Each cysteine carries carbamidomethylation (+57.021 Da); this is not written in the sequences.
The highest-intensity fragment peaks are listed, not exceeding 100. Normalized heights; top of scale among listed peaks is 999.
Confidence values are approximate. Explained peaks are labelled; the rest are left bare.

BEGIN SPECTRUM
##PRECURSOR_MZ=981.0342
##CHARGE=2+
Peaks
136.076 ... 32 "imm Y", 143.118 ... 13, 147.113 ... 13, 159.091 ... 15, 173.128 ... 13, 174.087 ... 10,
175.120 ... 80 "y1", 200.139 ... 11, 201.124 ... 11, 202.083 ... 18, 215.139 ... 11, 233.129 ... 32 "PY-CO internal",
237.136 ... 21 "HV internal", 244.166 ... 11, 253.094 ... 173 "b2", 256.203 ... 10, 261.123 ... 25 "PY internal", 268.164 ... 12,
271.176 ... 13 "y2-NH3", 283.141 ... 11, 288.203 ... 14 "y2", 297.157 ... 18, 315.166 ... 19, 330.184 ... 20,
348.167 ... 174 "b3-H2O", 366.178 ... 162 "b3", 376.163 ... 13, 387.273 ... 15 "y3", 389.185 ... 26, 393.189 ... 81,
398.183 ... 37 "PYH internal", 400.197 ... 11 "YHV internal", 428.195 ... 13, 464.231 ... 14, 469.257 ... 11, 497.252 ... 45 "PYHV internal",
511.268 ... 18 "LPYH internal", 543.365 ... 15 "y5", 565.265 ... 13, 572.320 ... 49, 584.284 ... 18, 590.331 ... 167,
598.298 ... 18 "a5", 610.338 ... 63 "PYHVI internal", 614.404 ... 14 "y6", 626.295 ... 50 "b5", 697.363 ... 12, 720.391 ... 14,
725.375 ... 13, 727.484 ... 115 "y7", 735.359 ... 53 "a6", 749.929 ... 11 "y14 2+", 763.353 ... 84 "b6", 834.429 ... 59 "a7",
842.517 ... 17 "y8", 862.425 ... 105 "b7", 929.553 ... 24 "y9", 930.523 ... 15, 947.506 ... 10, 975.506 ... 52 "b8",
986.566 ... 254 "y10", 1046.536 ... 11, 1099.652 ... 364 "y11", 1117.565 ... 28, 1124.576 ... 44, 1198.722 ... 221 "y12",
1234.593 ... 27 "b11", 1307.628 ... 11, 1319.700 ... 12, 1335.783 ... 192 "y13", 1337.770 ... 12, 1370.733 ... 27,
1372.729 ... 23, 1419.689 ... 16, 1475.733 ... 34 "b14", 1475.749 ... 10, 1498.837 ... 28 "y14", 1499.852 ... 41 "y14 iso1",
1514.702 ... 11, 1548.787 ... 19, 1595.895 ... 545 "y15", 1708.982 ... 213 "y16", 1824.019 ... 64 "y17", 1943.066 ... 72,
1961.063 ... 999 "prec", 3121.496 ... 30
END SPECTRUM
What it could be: {"HDLPYHVIGSDLAGVVLR": "99%"}
PTMs: none
Calculated monoisotopic mass: 1960.0530 Da
Precursor error: +0.4 ppm
Bonds covered: 17 of 17
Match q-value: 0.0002
Observed mass: 1960.054 Da

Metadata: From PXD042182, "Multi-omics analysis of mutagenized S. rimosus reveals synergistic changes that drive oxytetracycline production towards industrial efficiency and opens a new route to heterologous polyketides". The sample under study is from Streptomyces rimosus subsp. rimosus. Sample conditions: material: cells. Digestion protease: trypsin. Spectra from Q Exactive HF. Note that fragments of known charge are reported as if singly charged.